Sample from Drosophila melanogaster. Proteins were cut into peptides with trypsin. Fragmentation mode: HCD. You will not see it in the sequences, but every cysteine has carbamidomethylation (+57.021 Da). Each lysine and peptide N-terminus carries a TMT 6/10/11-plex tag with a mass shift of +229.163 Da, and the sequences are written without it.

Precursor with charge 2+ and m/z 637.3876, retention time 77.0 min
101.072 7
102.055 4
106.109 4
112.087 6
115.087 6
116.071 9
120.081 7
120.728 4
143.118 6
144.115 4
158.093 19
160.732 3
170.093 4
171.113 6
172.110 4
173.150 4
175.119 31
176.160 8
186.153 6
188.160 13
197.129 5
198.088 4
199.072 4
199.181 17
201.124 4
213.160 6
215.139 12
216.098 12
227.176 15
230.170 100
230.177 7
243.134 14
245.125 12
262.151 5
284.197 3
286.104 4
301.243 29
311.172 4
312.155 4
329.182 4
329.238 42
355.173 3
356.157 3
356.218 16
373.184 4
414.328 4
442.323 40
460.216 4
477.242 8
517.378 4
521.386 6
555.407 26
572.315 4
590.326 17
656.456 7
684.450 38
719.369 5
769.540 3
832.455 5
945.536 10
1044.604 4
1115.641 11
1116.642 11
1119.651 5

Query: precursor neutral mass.
1272.761 Da, calculated as (m/z − 1.00728) × 2.

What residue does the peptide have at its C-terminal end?
R = arginine.

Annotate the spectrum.
175.119 = y1; 262.151 = y2; 477.242 = y4; 590.326 = y5; 719.369 = y6; 832.455 = y7; 945.536 = y8; 329.238 = b1; 442.323 = b2; 555.407 = b3; 684.450 = b4; 158.093 = y1-NH3; 245.125 = y2-NH3; 373.184 = y3-NH3; 460.216 = y4-NH3; 572.315 = y5-H2O; 301.243 = a1; 414.328 = a2; 656.456 = a4; 198.088 = internal-SQ-H2O; 199.181 = internal-LI-CO; 201.124 = internal-IS; 215.139 = internal-IE-CO; 216.098 = internal-SQ; 227.176 = internal-LI; 243.134 = internal-IE; 311.172 = internal-ISQ-H2O; 329.182 = internal-ISQ; 356.218 = internal-LIE; 101.072 = Q immonium; 102.055 = E immonium; 112.087 = R-NH3 immonium; 230.170 = tag ion

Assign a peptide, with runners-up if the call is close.
VLIEISQSR
Confidence: confident
Competing matches: none

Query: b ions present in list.
b1, b2, b3 and b4.

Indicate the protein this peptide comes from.
Golgi to ER traffic protein 4 homolog (CG9853, Q9VN19), residues 181 to 189.

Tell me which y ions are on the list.
y1, y2, y4, y5, y6, y7 and y8.

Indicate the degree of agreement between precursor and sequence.
Theoretical m/z 637.3875; mass error +0.2 ppm.